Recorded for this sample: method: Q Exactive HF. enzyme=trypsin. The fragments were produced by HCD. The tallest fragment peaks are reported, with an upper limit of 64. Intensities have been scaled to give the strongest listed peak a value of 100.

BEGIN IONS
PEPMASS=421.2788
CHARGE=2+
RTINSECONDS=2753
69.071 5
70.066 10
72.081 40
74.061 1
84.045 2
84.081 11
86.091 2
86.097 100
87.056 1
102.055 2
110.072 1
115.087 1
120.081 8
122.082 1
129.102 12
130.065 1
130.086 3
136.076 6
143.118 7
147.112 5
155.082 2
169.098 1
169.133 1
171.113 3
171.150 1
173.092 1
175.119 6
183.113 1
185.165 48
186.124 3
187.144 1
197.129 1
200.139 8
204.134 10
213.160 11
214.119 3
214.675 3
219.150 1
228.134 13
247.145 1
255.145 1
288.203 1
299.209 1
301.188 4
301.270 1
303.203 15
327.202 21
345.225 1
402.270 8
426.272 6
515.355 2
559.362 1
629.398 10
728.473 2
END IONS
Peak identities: {"imm V": 72.081, "imm K-NH3": 84.081, "imm L/I": 86.097, "imm N": 87.056, "y1-H2O": 129.102, "y1-NH3": 130.086, "y1": 147.112, "a2": 185.165, "y2-H2O": 186.124, "internal NI-CO": 200.139, "y2": 204.134, "b2": 213.160, "internal VN": 214.119, "internal NI": 228.134, "a3": 299.209, "y3": 303.203, "b3": 327.202, "y4": 402.270, "internal VNIV": 426.272, "y5": 515.355, "y6": 629.398, "y7": 728.473}
Peptide: IVNIVVGK
Match probability: 99%
Modified residues: none
Elemental formula: C39H72N10O10
Calculated monoisotopic mass: 840.5433 Da
Cleavages seen: 7 of 7
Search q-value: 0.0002
Source protein: leucine--tRNA ligase (PANT1444_LOCUS3887, A0A7S0HCV3)
Residues: 312-319
Neutral mass: 840.543 Da